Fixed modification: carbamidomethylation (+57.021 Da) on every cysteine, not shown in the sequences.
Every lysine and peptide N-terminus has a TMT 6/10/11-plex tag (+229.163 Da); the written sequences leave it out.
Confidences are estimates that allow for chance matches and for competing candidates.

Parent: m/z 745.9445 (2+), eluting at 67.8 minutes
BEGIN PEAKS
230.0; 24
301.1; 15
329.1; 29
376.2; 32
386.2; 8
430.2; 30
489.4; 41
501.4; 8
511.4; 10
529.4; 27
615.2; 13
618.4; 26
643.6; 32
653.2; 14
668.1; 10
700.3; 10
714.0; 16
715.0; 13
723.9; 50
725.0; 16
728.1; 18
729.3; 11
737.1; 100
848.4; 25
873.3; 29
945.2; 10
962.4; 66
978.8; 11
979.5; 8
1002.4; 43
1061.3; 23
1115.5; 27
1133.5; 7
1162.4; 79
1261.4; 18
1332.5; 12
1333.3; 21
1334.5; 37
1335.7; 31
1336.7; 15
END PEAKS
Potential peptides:
1) VTVNTEELK | 99%
Modified residues: only the fixed ones; Elemental formula: C60[13C]8H117N13[15N]2O21; Calculated monoisotopic mass: 1489.8758 Da; Precursor error: -0.9 ppm; Share of listed intensity explained: 65%; Bonds covered: 7 of 8; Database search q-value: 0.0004; Measured neutral mass: 1489.874 Da; Termini: one end was not made by the enzyme; Order not shown by the fragments: T5-E6
Assigned peaks:
BEGIN PEAKS
230.0; 24 (none)
301.1; 15 (a1)
329.1; 29 (b1)
376.2; 32 (y1)
386.2; 8 (none)
430.2; 30 (b2)
489.4; 41 (y2)
501.4; 8 (a3)
511.4; 10 (b3-H2O)
529.4; 27 (b3)
615.2; 13 (a4)
618.4; 26 (y3)
643.6; 32 (b4)
653.2; 14 (none)
668.1; 10 (none)
700.3; 10 (none)
714.0; 16 (none)
715.0; 13 (none)
723.9; 50 (none)
725.0; 16 (none)
728.1; 18 (none)
729.3; 11 (none)
737.1; 100 (precursor-H2O²⁺)
848.4; 25 (y5)
873.3; 29 (b6)
945.2; 10 (none)
962.4; 66 (y6)
978.8; 11 (none)
979.5; 8 (none)
1002.4; 43 (b7)
1061.3; 23 (y7)
1115.5; 27 (b8)
1133.5; 7 (none)
1162.4; 79 (y8)
1261.4; 18 (none)
1332.5; 12 (none)
1333.3; 21 (none)
1334.5; 37 (none)
1335.7; 31 (none)
1336.7; 15 (none)
END PEAKS

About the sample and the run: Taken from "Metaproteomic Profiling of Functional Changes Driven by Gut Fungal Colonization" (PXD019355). The sample originates from Mus musculus. Recorded for this sample: material: jejunal tissue. The peptides come from proteins digested with trypsin. These are CID spectra acquired on Orbitrap Fusion Lumos. Fragment m/z values are accurate only to about 0.5.